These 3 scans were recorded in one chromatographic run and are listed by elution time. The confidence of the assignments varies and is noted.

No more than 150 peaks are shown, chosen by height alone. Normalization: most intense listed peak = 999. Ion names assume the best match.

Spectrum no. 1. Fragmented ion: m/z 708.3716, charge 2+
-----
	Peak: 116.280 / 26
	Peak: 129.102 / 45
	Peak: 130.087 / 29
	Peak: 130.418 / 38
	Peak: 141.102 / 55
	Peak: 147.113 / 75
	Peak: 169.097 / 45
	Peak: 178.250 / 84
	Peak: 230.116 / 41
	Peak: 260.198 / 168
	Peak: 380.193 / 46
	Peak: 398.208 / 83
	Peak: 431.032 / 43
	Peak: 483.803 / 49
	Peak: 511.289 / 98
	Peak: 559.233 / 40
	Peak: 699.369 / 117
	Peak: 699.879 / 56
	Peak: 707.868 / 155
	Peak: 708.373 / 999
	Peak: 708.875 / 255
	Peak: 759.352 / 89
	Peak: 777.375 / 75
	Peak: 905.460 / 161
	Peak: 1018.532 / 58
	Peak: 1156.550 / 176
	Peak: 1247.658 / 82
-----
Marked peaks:
708.373 p++
708.875 p++ isotope
1156.550 b11+
260.198 y2+
905.460 y8+
699.369 p-H2O++
511.289 b5+
759.352 y7-H2O+
398.208 b4+
1247.658 y11+
147.113 y1+
141.102 a2+
380.193 b4-H2O+
169.097 b2+
129.102 y1-H2O+
230.116 int. TQ
130.087 y1-NH3+
Hits:
1) (+26)-AATQLKEEGSDIK	0.90
Calculated mass: 1414.7304 Da | Backbone bonds with an ion: 5 of 12 | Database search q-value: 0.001

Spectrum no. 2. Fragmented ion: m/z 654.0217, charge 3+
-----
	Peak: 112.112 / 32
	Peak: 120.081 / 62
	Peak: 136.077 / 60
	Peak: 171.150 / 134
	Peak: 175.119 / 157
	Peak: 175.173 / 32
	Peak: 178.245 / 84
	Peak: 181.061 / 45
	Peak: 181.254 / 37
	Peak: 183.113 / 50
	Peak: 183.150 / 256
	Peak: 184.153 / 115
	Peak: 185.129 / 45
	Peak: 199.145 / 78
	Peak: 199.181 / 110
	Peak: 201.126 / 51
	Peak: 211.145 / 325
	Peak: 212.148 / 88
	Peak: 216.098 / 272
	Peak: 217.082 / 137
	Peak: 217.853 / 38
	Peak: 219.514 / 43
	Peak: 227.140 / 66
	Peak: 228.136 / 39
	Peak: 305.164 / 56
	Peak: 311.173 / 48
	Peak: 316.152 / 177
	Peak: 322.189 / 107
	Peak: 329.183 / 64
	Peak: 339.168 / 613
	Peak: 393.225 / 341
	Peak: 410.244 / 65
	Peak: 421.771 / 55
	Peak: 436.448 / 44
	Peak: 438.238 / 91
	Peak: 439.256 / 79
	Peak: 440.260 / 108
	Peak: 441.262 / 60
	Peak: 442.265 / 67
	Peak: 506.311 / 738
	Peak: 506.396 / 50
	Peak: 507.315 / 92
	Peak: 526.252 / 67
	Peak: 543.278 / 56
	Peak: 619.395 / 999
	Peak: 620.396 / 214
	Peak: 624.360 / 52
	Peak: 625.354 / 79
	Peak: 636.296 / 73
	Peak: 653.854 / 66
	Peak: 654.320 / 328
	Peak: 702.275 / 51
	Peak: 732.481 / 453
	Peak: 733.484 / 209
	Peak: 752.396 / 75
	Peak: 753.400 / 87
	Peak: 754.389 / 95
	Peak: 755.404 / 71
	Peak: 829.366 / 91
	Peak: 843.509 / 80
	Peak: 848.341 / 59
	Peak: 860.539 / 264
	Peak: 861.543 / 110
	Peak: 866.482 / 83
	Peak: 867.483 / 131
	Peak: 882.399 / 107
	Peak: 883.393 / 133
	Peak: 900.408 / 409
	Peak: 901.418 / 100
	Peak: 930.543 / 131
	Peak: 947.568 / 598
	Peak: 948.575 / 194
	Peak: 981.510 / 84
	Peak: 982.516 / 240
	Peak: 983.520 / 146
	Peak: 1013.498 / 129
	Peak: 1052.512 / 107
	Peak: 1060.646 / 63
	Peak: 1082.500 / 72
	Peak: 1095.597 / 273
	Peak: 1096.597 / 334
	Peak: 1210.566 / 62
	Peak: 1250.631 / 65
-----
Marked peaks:
619.395 y5+
506.311 y4+
947.568 y8+
732.481 y6+
900.408 b9+
393.225 y3+
216.098 int. SQ
860.539 y7+
620.396 y5+ isotope
733.484 y6+ isotope
948.575 y8+ isotope
175.119 y1+
171.150 a2+
930.543 y8-NH3+
1013.498 b10+
861.543 y7+ isotope
882.399 b9-H2O+
322.189 y2+
901.418 b9+ isotope
507.315 y4+ isotope
829.366 b8+
843.509 y7-NH3+
199.145 b2+
526.252 b5-NH3+
442.265 int. ISQL
329.183 int. ISQ
1060.646 y9+
120.081 imm F
1210.566 b12-H2O+
543.278 b5+
305.164 y2-NH3+
201.126 int. IS
183.113 int. IS-H2O
311.173 int. ISQ-H2O
185.129 int. AI
Hits:
1) VVSQENN(deam)GAISQLILAFR	0.85
2) VVSQEN(deam)NGAISQLILAFR	0.15
Formula: C86H142N24O28 | Calculated mass: 1959.0425 Da | Backbone bonds with an ion: 12 of 17

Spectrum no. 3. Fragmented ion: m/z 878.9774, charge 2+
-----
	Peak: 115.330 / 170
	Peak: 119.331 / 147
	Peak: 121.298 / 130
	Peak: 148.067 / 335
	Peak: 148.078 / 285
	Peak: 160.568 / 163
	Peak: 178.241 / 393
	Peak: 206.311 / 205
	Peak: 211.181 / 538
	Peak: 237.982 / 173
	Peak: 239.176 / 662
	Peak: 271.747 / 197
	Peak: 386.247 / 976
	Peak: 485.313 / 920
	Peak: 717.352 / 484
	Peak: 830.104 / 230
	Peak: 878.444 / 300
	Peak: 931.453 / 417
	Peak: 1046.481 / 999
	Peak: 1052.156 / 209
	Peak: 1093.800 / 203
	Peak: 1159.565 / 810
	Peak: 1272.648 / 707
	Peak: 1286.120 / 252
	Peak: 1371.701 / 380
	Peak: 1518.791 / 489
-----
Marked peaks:
1046.481 y9+
386.247 b3+
485.313 b4+
1159.565 y10+
1272.648 y11+
239.176 b2+
211.181 a2+
1518.791 y13+
717.352 y6+
931.453 y8+
1371.701 y12+
Hits:
1) (+26)-IVFVLLDVDVEENAR	0.80

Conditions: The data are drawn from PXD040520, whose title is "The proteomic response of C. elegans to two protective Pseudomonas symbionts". Derived from Caenorhabditis elegans. The study asks how two protective Pseudomonas isolates from the natural C. elegans microbiota change the host proteome. Wild-type worms were raised on peptone-free medium plates with lawns of P. lurida MYb11, P. fluorescens MYb115 or the control E. coli OP50, and were harvested as young adults, with four biological replicates per diet. Sample details: material: whole body; genotype: wild type; treatment: Escherichia coli OP50 (control); time: 12 h post L4 (young adult); medium: peptone-free medium plates. Proteins were proteolysed with trypsin. Mass spectrometer: Orbitrap Fusion Lumos. Fragmentation method: HCD.